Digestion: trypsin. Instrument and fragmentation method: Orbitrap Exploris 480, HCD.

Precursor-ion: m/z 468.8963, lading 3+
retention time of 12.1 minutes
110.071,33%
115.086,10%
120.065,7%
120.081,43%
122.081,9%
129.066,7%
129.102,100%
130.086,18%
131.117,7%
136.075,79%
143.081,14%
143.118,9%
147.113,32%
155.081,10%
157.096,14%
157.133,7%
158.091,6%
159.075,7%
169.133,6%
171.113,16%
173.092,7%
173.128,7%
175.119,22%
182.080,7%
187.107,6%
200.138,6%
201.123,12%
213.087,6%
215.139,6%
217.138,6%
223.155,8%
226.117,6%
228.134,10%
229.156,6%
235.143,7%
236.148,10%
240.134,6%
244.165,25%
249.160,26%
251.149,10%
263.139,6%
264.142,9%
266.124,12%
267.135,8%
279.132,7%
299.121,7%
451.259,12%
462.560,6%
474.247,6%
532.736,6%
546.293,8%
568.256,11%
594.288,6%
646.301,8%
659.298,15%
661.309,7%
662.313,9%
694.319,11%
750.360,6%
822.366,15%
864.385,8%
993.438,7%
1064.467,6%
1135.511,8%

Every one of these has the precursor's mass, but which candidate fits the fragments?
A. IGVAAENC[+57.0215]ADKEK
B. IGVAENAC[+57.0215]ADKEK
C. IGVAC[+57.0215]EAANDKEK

The answer is IGVAAENC[+57.0215]ADKEK, option A.

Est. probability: 99%
Identified fragments:
129.10 y1-H2O
130.09 y1-NH3
143.12 a2
147.11 y1
171.11 b2
532.74 y9²⁺
568.26 y10²⁺
646.30 y12²⁺
864.39 y7
993.44 y8
1064.47 y9
1135.51 y10